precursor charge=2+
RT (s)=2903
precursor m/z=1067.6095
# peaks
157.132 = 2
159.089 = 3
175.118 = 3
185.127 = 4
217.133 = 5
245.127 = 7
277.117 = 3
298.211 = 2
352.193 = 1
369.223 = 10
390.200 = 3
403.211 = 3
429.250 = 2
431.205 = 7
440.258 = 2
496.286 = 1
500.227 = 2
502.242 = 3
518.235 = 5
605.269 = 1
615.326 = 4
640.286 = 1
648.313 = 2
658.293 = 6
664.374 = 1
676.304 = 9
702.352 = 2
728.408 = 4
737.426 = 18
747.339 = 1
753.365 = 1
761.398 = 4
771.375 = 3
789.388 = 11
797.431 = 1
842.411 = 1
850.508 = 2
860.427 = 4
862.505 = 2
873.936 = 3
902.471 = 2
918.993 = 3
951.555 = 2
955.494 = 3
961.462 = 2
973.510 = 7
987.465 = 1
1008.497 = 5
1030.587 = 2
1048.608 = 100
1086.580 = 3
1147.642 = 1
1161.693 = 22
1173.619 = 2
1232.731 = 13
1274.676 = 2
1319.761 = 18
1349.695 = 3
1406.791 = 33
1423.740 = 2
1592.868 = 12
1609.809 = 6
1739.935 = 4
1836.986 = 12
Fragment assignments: 157.13 a2; 159.09 imm W; 175.12 y1; 185.13 b2; 217.13 int PF-CO; 245.13 int PF; 298.21 b3; 352.19 y3-NH3; 369.22 y3; 431.21 int PFW; 440.26 y4; 518.24 int PFWS; 605.27 int PFWSS; 676.30 int PFWSSA; 728.41 b6; 737.43 y7; 797.43 b7-H2O; 850.51 y8; 902.47 b8; 918.99 y17^2+; 951.56 y9; 955.49 b9-H2O; 973.51 b9; 1048.61 y10; 1161.69 y11; 1232.73 y12; 1319.76 y13; 1406.79 y14; 1592.87 y15; 1739.94 y16; 1836.99 y17
Best match: ALLPFWSSALPTLPVTAPPR
How sure: 0.99
Other candidates: none in contention
Calculated monoisotopic mass: 2133.1986 Da; Share of listed intensity explained: 78%; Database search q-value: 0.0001; Precursor neutral mass: 2133.204 Da; Order taken from the database: A1-L2, P14-T16
Probably co-isolated: VISSHGEEFVADVVLFATGR (2+), giving 664.37 y6; 862.51 y8; 1147.64 y11; 1423.74 y13; 1609.81 y15

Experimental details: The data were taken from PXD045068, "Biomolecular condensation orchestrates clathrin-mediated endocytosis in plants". The sample was prepared from Arabidopsis thaliana. The study asks how the disordered TPLATE complex subunits AtEH1 and AtEH2 drive biomolecular condensation during clathrin-mediated endocytosis in plants. Proximity labelling with AtEH1 fused to TurboID in Arabidopsis cell suspension cultures identified proximal proteins, compared against a large set of TurboID experiments with unrelated baits. Sample details: strain: PSB-D; material: cell suspension culture. Cleavage enzyme: trypsin. The spectra were recorded on Q Exactive.